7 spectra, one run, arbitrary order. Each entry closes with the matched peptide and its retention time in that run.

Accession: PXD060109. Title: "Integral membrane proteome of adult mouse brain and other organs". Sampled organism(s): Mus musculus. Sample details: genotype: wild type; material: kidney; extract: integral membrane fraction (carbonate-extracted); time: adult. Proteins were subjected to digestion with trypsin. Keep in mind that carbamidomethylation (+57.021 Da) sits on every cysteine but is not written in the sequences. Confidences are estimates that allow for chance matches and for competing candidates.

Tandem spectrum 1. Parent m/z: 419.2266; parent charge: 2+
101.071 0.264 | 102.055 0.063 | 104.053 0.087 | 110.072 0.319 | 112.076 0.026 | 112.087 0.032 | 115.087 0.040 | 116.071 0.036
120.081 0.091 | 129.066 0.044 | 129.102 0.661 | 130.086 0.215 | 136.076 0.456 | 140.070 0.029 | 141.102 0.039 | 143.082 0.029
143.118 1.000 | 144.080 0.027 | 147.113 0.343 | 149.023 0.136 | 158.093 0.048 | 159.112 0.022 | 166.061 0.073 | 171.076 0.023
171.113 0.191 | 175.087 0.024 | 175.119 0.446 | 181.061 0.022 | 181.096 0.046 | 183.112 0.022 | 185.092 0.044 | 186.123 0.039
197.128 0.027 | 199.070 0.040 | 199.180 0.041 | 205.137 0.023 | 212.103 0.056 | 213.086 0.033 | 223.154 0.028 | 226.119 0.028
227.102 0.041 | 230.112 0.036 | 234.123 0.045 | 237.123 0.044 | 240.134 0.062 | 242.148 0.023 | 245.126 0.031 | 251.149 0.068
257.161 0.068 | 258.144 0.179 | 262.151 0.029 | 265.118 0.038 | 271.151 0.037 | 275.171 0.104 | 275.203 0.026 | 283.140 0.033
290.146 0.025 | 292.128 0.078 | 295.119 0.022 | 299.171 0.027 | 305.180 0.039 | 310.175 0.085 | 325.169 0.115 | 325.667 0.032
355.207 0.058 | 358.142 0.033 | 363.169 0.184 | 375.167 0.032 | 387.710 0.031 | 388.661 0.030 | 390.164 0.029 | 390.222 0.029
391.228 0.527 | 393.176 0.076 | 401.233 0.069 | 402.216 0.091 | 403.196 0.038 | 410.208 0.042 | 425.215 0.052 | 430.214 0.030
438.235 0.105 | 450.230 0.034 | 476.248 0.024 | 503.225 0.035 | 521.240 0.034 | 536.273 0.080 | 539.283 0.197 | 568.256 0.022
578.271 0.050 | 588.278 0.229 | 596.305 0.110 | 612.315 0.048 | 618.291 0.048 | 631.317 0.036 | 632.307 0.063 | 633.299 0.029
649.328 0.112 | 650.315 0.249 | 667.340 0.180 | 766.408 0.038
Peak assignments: 101.071 -> immonium Q, 129.102 -> y1-H2O, 130.086 -> y1-NH3, 136.076 -> immonium Y, 143.118 -> a2, 147.113 -> y1, 171.113 -> b2, 257.161 -> y2-H2O, 258.144 -> y2-NH3, 275.171 -> y2, 299.171 -> b3, 325.169 -> y5-H2O(2+), 375.167 -> internal-QTY-H2O, 393.176 -> internal-QTY, 438.235 -> y3, 539.283 -> y4, 649.328 -> y5-H2O, 650.315 -> y5-NH3, 667.340 -> y5
ID: GLQTYQK, probability 0.95
RT: 29.5 min

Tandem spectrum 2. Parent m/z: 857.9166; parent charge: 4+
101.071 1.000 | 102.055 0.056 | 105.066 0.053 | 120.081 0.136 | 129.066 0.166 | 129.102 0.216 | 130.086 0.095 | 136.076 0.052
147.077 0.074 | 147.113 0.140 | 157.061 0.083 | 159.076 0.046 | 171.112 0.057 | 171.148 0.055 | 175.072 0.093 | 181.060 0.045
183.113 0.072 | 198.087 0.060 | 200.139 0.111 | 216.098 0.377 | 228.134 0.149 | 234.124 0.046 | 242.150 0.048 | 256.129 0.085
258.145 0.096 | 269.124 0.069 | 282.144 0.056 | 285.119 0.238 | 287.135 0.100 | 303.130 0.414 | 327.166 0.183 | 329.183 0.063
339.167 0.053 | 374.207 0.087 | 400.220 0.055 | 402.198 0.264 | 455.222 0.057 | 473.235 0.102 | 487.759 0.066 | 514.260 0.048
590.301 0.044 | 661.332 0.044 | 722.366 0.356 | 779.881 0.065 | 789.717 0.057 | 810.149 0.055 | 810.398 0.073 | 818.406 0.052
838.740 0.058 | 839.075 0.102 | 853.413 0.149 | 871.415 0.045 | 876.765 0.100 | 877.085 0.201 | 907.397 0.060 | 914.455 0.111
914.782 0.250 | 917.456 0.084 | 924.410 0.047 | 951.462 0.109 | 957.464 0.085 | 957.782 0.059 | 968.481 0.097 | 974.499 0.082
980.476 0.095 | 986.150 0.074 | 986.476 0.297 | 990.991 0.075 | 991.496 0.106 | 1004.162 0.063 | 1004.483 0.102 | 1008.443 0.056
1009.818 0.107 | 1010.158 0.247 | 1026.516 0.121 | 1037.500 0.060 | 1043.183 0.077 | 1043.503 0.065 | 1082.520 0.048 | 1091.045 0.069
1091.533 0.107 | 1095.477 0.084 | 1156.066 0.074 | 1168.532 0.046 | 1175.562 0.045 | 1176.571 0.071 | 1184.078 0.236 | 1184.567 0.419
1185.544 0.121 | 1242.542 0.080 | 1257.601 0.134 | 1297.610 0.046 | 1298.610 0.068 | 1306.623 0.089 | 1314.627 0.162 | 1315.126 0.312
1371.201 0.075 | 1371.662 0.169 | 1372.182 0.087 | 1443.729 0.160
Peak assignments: 101.071 -> immonium Q, 102.055 -> immonium E, 120.081 -> immonium F, 129.102 -> y1-H2O, 130.086 -> y1-NH3, 147.077 -> a2, 147.113 -> y1, 157.061 -> b2-H2O, 175.072 -> b2, 258.145 -> y2-H2O, 269.124 -> internal-ASQ-H2O, 285.119 -> b3-H2O, 287.135 -> internal-ASQ, 303.130 -> b3, 329.183 -> internal-SQL, 374.207 -> a4, 400.220 -> internal-ASQL, 402.198 -> b4, 455.222 -> b5-H2O, 473.235 -> b5, 487.759 -> y8(2+), 722.366 -> y13(2+), 779.881 -> y14(2+), 789.717 -> y21(3+), 818.406 -> y7, 838.740 -> y22(3+), 839.075 -> y22(3+) M+1, 853.413 -> y15(2+), 876.765 -> y23(3+), 914.455 -> y24(3+), 914.782 -> y24(3+) M+1, 917.456 -> y16(2+), 974.499 -> y8, 986.150 -> y26(3+), 990.991 -> y17(2+), 991.496 -> y17(2+) M+1, 1009.818 -> y27(3+), 1010.158 -> y27(3+) M+1, 1026.516 -> y18(2+), 1082.520 -> y19-NH3(2+), 1091.045 -> y19(2+), 1175.562 -> y21-NH3(2+), 1176.571 -> y10, 1184.078 -> y21(2+), 1257.601 -> y22(2+), 1297.610 -> b24-NH3(2+), 1314.627 -> y23(2+), 1315.126 -> y23(2+) M+1, 1443.729 -> y13
ID: SSQVASQLNFGEEAFKFDGPISDRPMSNLEK, probability 0.99
RT: 119.8 min

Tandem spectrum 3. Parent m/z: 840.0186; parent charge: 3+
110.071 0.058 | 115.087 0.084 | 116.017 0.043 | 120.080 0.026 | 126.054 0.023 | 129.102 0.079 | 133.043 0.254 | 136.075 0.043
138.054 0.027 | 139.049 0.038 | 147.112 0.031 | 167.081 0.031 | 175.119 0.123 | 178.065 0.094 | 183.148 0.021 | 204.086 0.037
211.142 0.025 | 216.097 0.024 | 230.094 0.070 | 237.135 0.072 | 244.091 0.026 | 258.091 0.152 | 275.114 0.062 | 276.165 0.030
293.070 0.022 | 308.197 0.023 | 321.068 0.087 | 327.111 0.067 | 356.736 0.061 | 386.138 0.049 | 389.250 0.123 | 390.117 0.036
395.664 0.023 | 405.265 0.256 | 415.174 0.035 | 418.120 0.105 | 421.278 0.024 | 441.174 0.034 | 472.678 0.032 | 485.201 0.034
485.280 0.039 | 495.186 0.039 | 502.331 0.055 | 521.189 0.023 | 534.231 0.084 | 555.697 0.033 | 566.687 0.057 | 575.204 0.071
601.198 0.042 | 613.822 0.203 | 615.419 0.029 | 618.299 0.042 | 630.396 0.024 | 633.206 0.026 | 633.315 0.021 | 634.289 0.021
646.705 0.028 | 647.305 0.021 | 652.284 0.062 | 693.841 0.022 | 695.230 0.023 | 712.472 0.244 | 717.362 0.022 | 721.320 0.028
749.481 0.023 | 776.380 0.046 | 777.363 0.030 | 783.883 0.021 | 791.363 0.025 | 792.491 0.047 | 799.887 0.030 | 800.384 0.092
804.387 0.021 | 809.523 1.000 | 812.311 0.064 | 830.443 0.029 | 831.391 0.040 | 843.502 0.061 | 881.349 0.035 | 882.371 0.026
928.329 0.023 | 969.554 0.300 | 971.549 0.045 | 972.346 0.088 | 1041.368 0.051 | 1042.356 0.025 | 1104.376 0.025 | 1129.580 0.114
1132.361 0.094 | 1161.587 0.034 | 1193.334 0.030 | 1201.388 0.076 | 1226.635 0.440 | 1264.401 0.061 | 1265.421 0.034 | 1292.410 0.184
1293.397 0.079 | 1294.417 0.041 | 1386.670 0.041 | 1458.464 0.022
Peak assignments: 110.071 -> immonium H, 133.043 -> immonium C(cam), 175.119 -> y1, 183.148 -> internal-PL-CO, 211.142 -> internal-PL, 230.094 -> internal-PC-CO, 237.135 -> b2, 258.091 -> internal-PC, 276.165 -> y2, 293.070 -> internal-CC-CO, 308.197 -> internal-PPL, 321.068 -> internal-CC, 356.736 -> y6(2+), 389.250 -> y3, 405.265 -> y7(2+), 418.120 -> internal-PCC, 421.278 -> internal-PPLI, 485.280 -> y8(2+), 502.331 -> y4, 566.687 -> b9(2+), 613.822 -> y10(2+), 615.419 -> y5, 646.705 -> b10(2+), 652.284 -> b6, 693.841 -> y11(2+), 695.230 -> b11(2+), 712.472 -> y6, 792.491 -> y7-NH3, 809.523 -> y7, 812.311 -> b7, 969.554 -> y8, 972.346 -> b8, 1104.376 -> a9, 1129.580 -> y9, 1132.361 -> b9, 1226.635 -> y10, 1292.410 -> b10, 1386.670 -> y11
ID: VHTGPCCCCCPCCPPLILTR, probability 0.99
RT: 80.8 min

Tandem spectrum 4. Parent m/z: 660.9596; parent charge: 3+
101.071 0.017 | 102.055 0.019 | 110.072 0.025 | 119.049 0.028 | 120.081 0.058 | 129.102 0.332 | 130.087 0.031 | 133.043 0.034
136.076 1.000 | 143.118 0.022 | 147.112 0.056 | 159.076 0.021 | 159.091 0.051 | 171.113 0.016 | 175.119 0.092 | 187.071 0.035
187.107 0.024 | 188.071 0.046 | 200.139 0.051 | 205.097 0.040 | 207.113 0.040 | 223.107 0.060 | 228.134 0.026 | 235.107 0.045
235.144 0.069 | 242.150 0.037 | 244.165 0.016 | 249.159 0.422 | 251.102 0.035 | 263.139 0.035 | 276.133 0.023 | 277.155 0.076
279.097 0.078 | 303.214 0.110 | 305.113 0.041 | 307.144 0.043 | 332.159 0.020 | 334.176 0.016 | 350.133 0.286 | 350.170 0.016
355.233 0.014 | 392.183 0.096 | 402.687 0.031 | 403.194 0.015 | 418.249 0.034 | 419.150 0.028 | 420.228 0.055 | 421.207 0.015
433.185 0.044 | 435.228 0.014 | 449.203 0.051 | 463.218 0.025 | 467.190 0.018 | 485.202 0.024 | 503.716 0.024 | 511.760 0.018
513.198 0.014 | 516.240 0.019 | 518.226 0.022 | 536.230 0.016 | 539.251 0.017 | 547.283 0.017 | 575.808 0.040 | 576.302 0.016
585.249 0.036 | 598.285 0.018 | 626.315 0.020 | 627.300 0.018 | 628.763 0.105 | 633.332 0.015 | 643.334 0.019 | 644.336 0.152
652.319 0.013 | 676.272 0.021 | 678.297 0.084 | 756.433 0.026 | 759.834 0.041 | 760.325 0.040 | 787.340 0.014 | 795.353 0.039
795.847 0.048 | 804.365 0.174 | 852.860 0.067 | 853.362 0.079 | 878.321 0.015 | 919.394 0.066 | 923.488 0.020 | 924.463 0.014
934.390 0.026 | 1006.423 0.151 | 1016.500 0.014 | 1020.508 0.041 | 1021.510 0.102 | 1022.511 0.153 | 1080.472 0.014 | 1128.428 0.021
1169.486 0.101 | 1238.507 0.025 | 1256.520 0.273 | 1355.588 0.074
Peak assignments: 102.055 -> immonium E, 129.102 -> y1-H2O, 130.087 -> y1-NH3, 133.043 -> immonium C(cam), 136.076 -> immonium Y, 147.112 -> y1, 159.076 -> internal-DA-CO, 187.071 -> internal-DA, 187.107 -> internal-VS, 207.113 -> internal-AY-CO, 223.107 -> internal-SY-CO, 235.107 -> internal-AY, 235.144 -> internal-YV-CO, 249.159 -> a2, 251.102 -> internal-SY, 263.139 -> internal-YV, 277.155 -> b2, 279.097 -> internal-YD, 303.214 -> y2, 332.159 -> internal-YVS-H2O, 334.176 -> internal-AYV, 350.133 -> internal-YDA, 350.170 -> internal-YVS, 392.183 -> b3, 402.687 -> y6(2+), 421.207 -> internal-AYVS, 449.203 -> internal-DAYV, 463.218 -> b4, 503.716 -> y8(2+), 513.198 -> internal-YDAY, 547.283 -> y4, 585.249 -> y9(2+), 628.763 -> y10(2+), 644.336 -> y5, 678.297 -> y11(2+), 759.834 -> y12(2+), 787.340 -> y6-NH3, 795.353 -> y13(2+), 804.365 -> y6, 852.860 -> y14(2+), 853.362 -> y14(2+) M+1, 919.394 -> y7, 934.390 -> y15(2+), 1006.423 -> y8, 1169.486 -> y9, 1238.507 -> y10-H2O, 1256.520 -> y10, 1355.588 -> y11
ID: LYDAYVSYSDCPEDRK, probability 0.99
RT: 72.0 min

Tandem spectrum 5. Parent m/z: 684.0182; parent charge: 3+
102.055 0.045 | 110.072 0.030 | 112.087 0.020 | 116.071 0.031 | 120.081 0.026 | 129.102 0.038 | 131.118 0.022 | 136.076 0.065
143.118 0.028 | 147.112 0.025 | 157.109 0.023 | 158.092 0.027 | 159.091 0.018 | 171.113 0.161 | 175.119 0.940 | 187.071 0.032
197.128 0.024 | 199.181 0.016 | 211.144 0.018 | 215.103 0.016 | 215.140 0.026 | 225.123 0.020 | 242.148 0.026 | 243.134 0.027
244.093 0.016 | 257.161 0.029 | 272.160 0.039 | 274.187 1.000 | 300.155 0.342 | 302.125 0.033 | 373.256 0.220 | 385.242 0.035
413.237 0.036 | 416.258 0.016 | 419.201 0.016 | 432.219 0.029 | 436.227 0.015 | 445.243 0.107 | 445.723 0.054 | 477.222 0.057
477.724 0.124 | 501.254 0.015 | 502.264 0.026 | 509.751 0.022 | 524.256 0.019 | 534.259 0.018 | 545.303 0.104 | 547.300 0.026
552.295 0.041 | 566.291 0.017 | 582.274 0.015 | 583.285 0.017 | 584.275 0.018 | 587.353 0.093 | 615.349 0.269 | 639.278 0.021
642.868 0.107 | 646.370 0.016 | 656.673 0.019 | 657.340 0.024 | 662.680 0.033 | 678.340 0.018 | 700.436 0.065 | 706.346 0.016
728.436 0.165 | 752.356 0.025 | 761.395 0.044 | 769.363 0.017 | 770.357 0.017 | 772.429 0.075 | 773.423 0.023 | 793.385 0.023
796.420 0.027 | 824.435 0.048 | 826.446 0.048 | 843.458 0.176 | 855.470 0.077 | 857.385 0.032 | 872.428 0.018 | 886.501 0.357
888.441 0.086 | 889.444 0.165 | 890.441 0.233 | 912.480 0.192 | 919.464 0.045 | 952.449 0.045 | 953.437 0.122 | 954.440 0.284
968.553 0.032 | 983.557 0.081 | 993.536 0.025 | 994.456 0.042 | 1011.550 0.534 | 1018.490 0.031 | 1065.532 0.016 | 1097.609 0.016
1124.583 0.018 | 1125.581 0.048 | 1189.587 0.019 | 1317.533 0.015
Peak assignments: 102.055 -> immonium E, 112.087 -> immonium R-NH3, 120.081 -> immonium F, 157.109 -> y1-H2O, 158.092 -> y1-NH3, 175.119 -> y1, 419.201 -> b3, 432.219 -> y3, 436.227 -> b7-H2O(2+), 509.751 -> b8(2+), 545.303 -> y4, 547.300 -> b4, 566.291 -> b9(2+), 646.370 -> b5, 662.680 -> precursor-CH4SO(3+), 678.340 -> precursor-NH3(3+), 761.395 -> b6, 772.429 -> y6, 855.470 -> y7-CH4SO, 872.428 -> b7-NH3, 889.444 -> b7, 919.464 -> y7, 968.553 -> y8-CH4SO, 1018.490 -> b8
ID: RDFKVDQEIM[+15.9949]NIIQER, probability 0.99
RT: 107.1 min

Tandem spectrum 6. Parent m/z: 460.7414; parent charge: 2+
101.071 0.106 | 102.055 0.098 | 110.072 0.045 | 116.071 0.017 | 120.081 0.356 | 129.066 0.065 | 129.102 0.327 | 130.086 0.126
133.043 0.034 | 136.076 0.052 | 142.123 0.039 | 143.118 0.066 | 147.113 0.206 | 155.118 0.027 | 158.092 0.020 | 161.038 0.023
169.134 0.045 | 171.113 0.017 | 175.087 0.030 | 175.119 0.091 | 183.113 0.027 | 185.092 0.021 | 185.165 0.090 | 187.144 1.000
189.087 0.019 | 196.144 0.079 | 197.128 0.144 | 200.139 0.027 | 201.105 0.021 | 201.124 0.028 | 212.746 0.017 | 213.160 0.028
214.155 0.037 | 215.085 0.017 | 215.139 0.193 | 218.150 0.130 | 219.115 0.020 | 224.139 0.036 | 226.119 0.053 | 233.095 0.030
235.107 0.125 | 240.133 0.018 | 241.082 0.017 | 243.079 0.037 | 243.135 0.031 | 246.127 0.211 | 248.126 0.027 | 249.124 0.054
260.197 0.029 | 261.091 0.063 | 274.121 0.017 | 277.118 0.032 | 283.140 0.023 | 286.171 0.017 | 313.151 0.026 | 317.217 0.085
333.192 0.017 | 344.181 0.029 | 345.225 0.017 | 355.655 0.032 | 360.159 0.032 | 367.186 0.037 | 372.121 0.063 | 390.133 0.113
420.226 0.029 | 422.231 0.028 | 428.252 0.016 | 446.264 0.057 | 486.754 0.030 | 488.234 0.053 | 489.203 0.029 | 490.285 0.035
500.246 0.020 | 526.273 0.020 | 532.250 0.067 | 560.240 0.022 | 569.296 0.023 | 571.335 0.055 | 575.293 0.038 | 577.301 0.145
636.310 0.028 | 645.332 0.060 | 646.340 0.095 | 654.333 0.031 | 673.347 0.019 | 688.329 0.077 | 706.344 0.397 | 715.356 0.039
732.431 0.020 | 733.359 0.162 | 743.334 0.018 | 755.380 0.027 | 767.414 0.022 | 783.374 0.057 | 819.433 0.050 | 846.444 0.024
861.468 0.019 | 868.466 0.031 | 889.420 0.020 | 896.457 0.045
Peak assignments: 102.055 -> immonium E, 129.102 -> y1-H2O, 130.086 -> y1-NH3, 147.113 -> y1, 187.144 -> a2, 197.128 -> b2-H2O, 200.139 -> y2-H2O, 201.124 -> y2-NH3, 215.139 -> b2, 218.150 -> y2, 317.217 -> y3, 344.181 -> b3, 360.159 -> internal-MEV, 372.121 -> internal-EME-H2O, 390.133 -> internal-EME, 428.252 -> y4-H2O, 446.264 -> y4, 489.203 -> internal-EMEV, 577.301 -> y5, 688.329 -> y6-H2O, 706.344 -> y6, 819.433 -> y7
ID: TLEMEVAK, probability 0.99
RT: 54.7 min

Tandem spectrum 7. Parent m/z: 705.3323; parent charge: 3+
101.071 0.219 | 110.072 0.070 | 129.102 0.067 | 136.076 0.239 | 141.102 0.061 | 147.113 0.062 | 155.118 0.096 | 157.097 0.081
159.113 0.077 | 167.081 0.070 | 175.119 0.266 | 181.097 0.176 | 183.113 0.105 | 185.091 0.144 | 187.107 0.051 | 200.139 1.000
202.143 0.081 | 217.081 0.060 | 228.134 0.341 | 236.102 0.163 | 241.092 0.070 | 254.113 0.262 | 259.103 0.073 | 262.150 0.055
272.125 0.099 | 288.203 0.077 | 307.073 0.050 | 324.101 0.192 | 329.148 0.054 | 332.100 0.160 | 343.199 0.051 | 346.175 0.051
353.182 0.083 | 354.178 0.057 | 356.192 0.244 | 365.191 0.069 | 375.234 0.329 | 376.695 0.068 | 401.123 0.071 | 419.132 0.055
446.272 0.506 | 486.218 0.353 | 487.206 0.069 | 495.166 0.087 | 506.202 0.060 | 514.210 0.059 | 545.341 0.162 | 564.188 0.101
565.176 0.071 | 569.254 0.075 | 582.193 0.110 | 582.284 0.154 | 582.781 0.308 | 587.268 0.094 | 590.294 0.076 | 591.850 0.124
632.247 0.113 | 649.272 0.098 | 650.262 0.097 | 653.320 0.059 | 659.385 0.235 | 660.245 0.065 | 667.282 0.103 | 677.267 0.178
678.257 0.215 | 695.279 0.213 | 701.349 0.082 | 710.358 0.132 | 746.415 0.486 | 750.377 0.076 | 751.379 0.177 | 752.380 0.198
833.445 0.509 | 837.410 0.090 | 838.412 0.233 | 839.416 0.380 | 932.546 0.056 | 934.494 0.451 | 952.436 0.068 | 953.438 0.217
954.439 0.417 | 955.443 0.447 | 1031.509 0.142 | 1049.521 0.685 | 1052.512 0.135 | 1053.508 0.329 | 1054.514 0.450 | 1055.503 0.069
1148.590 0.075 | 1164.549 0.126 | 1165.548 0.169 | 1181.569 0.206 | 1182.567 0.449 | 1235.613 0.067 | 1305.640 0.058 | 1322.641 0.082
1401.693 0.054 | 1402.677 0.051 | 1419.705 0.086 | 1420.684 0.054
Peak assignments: 136.076 -> immonium Y, 175.119 -> y1, 241.092 -> internal-GNS-H2O, 254.113 -> internal-PSS-H2O, 259.103 -> internal-GNS, 272.125 -> internal-PSS, 288.203 -> y2, 324.101 -> b2, 332.100 -> internal-CGN, 375.234 -> y3, 419.132 -> internal-CGNS, 446.272 -> y4, 486.218 -> internal-PSSVD, 495.166 -> b4, 545.341 -> y5, 564.188 -> b5-H2O, 565.176 -> b5-NH3, 582.193 -> b5, 587.268 -> internal-PSSVDT, 653.320 -> y13-NH3(2+), 659.385 -> y6, 667.282 -> a6, 677.267 -> b6-H2O, 678.257 -> b6-NH3, 695.279 -> b6, 701.349 -> y14-H2O(2+), 710.358 -> y14(2+), 746.415 -> y7, 833.445 -> y8, 934.494 -> y9, 1031.509 -> y10-H2O, 1049.521 -> y10, 1148.590 -> y11, 1235.613 -> y12, 1401.693 -> y14-H2O, 1402.677 -> y14-NH3, 1419.705 -> y14
ID: YCGNSIPSSVDTSSNVASIR, probability 0.99
Likely also present: NIQVDSPYDISR, 2+, precursor 703.85. Ions: 228.134 -> b2, 262.150 -> y2, 356.192 -> b3, 750.377 -> y6, 837.410 -> y7, 952.436 -> y8
RT: 79.4 min